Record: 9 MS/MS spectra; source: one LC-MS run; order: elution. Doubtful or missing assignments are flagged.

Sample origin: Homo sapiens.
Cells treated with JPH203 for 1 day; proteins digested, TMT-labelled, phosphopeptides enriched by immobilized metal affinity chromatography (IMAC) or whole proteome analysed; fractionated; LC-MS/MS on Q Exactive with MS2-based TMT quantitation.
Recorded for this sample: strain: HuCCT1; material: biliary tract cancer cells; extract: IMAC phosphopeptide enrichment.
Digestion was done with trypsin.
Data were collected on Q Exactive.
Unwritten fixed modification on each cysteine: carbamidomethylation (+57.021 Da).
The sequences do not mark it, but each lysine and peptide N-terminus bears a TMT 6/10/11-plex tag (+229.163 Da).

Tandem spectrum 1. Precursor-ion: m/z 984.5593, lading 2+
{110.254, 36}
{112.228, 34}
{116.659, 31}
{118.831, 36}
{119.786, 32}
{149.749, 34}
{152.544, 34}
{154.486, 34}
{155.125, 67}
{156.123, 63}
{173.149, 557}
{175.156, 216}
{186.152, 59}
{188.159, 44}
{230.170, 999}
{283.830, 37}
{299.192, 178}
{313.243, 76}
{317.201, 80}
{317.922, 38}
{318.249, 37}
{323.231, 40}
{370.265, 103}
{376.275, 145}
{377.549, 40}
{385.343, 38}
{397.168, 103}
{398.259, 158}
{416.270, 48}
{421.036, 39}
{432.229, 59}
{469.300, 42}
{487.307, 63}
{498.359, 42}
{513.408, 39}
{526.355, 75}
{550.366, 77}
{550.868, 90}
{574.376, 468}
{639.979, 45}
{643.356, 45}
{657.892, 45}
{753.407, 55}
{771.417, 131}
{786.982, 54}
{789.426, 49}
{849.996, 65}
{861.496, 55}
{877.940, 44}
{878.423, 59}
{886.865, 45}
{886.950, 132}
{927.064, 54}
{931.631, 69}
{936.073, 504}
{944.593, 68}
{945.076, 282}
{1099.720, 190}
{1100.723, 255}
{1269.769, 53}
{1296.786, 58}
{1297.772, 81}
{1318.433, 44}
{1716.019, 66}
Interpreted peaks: 376.275 y1; 574.376 y3; 931.631 y4; 1099.720 y6; 550.366 y6 2+; 317.201 b1; 416.270 b2; 487.307 b3; 398.259 b2-H2O; 469.300 b3-H2O; 643.356 b5-H3PO4; 771.417 b6-H3PO4; 526.355 PAK internal; 230.170 whole tag; 550.868 y6 2+ isotope; 1100.723 y6 isotope
Match: SVAS(+79.97)SQPAKPTK (prob. 55%) / S(+79.97)VASSQPAKPTK (prob. 30%) / SVASS(+79.97)QPAKPTK (prob. 10%)
Localization is not certain.

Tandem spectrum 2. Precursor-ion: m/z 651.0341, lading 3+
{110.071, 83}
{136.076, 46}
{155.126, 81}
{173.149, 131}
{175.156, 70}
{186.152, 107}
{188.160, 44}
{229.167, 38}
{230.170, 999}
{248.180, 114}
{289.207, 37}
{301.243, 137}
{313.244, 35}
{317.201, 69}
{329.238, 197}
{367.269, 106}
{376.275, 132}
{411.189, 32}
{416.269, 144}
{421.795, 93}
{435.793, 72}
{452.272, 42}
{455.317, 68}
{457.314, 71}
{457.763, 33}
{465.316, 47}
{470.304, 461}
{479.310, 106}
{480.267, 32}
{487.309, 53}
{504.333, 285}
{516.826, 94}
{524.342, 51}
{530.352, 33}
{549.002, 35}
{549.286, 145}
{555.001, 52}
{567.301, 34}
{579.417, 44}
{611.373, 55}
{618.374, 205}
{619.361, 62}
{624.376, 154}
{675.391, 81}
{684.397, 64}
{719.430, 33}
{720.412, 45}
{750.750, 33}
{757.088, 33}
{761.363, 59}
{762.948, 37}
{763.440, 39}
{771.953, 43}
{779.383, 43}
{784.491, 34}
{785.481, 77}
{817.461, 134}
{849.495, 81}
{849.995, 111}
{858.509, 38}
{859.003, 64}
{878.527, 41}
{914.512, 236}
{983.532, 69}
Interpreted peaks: 376.275 y1; 504.333 y2; 619.361 y3; 720.412 y4; 817.461 y5; 914.512 y6; 457.763 y6 2+; 329.238 b1; 416.269 b2; 435.793 b4 2+; 487.309 y2-NH3; 983.532 y7-H3PO4; 719.430 y9-H3PO4 2+; 762.948 y10-H3PO4 2+; 470.304 b5-H3PO4 2+; 675.391 b9-H3PO4 2+; 301.243 a1; 618.374 p-H3PO4 3+; 411.189 PPTD internal; 230.170 whole tag
Match: VSPKS(+79.97)PPTDQK (prob. 99%)

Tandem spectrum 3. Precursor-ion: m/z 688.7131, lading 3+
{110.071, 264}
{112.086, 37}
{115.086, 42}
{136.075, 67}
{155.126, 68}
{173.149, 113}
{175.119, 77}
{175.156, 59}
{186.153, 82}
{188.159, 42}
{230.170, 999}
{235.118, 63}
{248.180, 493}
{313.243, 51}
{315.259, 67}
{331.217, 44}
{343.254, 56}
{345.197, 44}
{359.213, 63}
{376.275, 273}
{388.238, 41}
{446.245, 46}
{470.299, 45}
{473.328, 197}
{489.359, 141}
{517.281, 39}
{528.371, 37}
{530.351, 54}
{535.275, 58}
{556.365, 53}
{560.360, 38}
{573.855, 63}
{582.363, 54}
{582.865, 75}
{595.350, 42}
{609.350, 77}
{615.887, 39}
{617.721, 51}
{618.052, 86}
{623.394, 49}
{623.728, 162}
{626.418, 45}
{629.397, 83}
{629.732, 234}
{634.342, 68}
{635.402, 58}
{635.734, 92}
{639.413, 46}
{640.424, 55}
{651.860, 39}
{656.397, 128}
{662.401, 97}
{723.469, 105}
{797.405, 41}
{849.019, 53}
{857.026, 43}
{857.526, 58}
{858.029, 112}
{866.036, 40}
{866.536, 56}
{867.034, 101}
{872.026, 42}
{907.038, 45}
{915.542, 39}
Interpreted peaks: 376.275 y1; 489.359 y2; 626.418 y3; 723.469 y4; 343.254 b1; 639.413 b4-H3PO4; 315.259 a1; 110.071 immonium H; 112.086 immonium R-NH3; 230.170 whole tag
Match: LARS(+79.97)PARIS(+79.97)PHIK (prob. 99%)

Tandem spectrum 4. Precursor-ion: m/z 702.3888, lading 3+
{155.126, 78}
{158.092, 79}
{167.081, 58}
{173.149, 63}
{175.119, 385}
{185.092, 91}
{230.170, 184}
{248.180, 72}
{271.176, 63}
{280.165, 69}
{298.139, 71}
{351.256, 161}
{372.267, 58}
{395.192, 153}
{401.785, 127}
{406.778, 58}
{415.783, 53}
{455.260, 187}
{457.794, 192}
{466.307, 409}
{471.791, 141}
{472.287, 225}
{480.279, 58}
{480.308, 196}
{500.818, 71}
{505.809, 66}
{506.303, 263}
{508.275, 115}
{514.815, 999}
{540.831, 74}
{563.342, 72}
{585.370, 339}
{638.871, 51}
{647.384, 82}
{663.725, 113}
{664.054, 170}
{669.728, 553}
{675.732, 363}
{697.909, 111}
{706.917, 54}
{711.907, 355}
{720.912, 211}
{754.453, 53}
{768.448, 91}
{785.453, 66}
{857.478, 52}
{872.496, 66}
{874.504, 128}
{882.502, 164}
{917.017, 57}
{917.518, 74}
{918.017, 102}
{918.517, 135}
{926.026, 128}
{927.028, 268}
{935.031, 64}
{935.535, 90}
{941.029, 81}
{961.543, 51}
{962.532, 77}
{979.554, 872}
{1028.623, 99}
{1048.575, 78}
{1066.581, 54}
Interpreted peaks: 175.119 y1; 472.287 y4; 585.370 y5; 785.453 y7; 882.502 y8; 979.554 y9; 372.267 b2 2+; 415.783 b3 2+; 480.308 b4 2+; 158.092 y1-NH3; 271.176 y2-NH3; 455.260 y4-NH3; 961.543 y9-H2O; 962.532 y9-NH3; 1048.575 y10-H3PO4; 406.778 b3-H2O 2+; 471.791 b4-NH3 2+; 1028.623 b5-H3PO4; 514.815 b5-H3PO4 2+; 563.342 b6-H3PO4 2+; 647.384 b8-H3PO4 2+; 711.907 b9-H3PO4 2+; 768.448 b10-H3PO4 2+; 669.728 p-H3PO4 3+; 167.081 PS-H2O internal; 185.092 PS internal; 298.139 PAE internal; 395.192 PPAE internal; 508.275 PPAEL internal; 230.170 whole tag
Match: KRSES(+79.97)PPAELPSLR (prob. 99%)

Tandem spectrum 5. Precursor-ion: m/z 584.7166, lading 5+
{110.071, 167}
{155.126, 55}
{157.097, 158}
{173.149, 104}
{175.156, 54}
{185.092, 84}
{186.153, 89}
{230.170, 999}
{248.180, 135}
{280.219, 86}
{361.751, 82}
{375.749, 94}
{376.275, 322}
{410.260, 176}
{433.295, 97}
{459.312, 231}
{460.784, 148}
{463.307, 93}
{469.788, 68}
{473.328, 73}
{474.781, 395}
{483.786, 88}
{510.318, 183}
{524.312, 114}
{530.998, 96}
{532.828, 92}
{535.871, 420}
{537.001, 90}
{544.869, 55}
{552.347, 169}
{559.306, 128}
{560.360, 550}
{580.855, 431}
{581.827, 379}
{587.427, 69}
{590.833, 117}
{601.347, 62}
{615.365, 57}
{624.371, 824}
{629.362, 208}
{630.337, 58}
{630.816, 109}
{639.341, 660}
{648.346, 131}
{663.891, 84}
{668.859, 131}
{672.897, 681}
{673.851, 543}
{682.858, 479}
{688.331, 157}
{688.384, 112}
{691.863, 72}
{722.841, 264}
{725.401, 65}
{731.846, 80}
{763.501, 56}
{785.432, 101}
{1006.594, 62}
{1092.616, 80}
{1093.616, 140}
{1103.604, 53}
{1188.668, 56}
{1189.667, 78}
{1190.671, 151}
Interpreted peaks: 376.275 y1; 463.307 y2; 560.360 y3; 459.312 y4 2+; 552.347 y6 2+; 580.855 y7 2+; 624.371 y8 2+; 672.897 y9 2+; 587.427 b1; 375.749 b2 2+; 630.816 b6 2+; 688.331 b7 2+; 731.846 b8 2+; 615.365 y8-H2O 2+; 663.891 y9-H2O 2+; 410.260 b3-H3PO4 2+; 474.781 b4-H3PO4 2+; 524.312 b5-H3PO4 2+; 581.827 b6-H3PO4 2+; 639.341 b7-H3PO4 2+; 682.858 b8-H3PO4 2+; 722.841 b8-H2O 2+; 157.097 PS-CO internal; 185.092 PS internal; 601.347 GGEK internal; 785.432 PSGGEK internal; 230.170 whole tag
Match: KYS(+79.97)EVDDSLPSGGEKPSK (prob. 99%)

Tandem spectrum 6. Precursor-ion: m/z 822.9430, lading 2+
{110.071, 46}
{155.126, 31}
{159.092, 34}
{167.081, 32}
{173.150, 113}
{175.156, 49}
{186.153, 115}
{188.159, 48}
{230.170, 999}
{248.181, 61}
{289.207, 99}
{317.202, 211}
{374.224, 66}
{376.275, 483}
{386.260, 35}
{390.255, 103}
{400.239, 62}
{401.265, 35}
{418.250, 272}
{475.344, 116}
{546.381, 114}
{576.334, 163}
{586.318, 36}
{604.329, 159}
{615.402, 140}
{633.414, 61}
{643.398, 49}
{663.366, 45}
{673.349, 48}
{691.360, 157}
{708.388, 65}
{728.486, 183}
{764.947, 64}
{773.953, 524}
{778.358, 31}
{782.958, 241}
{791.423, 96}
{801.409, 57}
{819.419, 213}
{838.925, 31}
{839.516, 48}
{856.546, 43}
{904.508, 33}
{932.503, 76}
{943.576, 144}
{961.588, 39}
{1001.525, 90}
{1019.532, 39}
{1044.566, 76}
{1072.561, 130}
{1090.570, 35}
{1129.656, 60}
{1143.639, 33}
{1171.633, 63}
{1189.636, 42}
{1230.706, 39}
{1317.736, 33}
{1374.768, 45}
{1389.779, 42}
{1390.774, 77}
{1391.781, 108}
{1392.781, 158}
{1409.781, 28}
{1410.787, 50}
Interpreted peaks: 376.275 y1; 475.344 y2; 546.381 y3; 317.202 b1; 418.250 b2; 604.329 b3; 691.360 b4; 819.419 b5; 932.503 b6; 615.402 y4-H3PO4; 728.486 y5-H3PO4; 856.546 y6-H3PO4; 943.576 y7-H3PO4; 1129.656 y8-H3PO4; 1230.706 y9-H3PO4; 400.239 b2-H2O; 586.318 b3-H2O; 673.349 b4-H2O; 801.409 b5-H2O; 1001.525 b7-H3PO4; 1072.561 b8-H3PO4; 1171.633 b9-H3PO4; 289.207 a1; 390.255 a2; 576.334 a3; 663.366 a4; 791.423 a5; 904.508 a6; 773.953 p-H3PO4 2+; 159.092 immonium W; 230.170 whole tag
Match: STWSQLS(+79.97)AVK (prob. 99%)

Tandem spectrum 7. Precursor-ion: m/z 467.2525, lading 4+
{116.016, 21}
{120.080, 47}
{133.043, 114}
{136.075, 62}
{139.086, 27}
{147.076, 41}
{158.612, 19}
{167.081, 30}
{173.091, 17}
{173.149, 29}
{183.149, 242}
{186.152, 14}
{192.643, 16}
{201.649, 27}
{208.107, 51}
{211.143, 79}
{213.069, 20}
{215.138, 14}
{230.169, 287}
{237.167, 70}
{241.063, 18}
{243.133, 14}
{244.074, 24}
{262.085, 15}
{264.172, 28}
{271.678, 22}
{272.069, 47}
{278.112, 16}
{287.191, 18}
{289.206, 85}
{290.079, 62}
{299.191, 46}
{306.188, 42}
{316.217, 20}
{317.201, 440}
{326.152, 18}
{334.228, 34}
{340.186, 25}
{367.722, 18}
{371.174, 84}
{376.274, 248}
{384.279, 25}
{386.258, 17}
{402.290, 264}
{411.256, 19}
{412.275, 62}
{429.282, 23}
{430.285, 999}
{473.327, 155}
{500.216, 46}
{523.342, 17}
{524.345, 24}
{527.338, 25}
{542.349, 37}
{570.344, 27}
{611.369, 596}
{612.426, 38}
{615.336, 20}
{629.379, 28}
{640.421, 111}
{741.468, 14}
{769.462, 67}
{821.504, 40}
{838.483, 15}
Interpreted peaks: 376.274 y1; 473.327 y2; 237.167 y2 2+; 317.201 b1; 430.285 b2; 527.338 b3; 640.421 b4; 769.462 b5; 542.349 y3-H3PO4; 271.678 y3-H3PO4 2+; 629.379 y4-H3PO4; 412.275 b2-H2O; 289.206 a1; 402.290 a2; 612.426 a4; 741.468 a5; 183.149 IP-CO internal; 211.143 IP internal; 215.138 LE-CO internal; 243.133 LE internal; 262.085 EC-CO internal; 272.069 EC-H2O internal; 290.079 EC internal; 340.186 PLE internal; 371.174 CPL internal; 500.216 PLEC internal; 133.043 immonium C(cam); 230.169 whole tag
Match: SIPLECPLSS(+79.97)PK (prob. 95%)

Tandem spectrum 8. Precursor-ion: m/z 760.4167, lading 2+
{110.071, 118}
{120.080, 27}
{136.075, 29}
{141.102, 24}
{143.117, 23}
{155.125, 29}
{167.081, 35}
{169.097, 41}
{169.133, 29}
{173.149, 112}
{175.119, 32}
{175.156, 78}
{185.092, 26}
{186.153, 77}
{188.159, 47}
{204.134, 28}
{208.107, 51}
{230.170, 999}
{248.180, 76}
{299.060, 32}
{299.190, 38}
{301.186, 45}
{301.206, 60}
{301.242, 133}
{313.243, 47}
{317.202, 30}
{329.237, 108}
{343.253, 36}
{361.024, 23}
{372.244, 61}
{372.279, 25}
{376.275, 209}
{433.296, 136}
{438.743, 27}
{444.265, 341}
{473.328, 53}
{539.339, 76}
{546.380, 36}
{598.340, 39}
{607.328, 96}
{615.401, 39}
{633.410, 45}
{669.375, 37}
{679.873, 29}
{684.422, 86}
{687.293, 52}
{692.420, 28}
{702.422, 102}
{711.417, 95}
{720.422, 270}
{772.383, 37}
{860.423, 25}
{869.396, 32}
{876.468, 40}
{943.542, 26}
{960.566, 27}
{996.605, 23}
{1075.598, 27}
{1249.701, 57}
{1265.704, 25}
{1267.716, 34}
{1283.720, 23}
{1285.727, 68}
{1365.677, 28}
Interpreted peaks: 376.275 y1; 433.296 y2; 546.380 y3; 633.410 y4; 329.237 b1; 444.265 b2; 607.328 b3; 615.401 y4-H2O; 869.396 b5-H2O; 876.468 b6-H3PO4; 301.242 a1; 711.417 p-H3PO4 2+; 136.075 immonium Y; 230.170 whole tag
Match: VDYLS(+79.97)SLGK (prob. 80%) / VDYLSS(+79.97)LGK (prob. 5%)
Localization is not certain.

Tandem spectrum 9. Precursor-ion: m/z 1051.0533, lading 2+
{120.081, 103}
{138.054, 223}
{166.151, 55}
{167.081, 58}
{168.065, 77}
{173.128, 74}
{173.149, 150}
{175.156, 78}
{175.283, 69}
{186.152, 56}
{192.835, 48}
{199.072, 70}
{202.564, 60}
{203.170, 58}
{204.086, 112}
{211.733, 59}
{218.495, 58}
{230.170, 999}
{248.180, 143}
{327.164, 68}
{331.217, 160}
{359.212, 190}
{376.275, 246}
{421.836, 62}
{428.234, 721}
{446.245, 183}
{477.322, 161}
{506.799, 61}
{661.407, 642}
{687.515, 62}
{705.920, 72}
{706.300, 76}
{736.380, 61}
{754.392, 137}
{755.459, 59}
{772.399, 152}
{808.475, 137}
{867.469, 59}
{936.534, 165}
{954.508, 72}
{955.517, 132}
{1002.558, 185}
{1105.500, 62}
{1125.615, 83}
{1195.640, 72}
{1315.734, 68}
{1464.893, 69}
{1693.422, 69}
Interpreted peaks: 376.275 y1; 477.322 y2; 661.407 y4; 808.475 y5; 936.534 y7; 359.212 b1; 446.245 b2; 772.399 b5; 428.234 b2-H2O; 754.392 b5-H2O; 867.469 b6-H2O; 954.508 b7-H3PO4; 1195.640 b10-H3PO4; 331.217 a1; 327.164 PTQ internal; 120.081 immonium F; 230.170 whole tag
Match: ESPTQIS(+79.97)IGAFPSTK (prob. 70%) / ES(+79.97)PTQISIGAFPSTK (prob. 15%) / ESPT(+79.97)QISIGAFPSTK (prob. 10%)
Localization is not certain.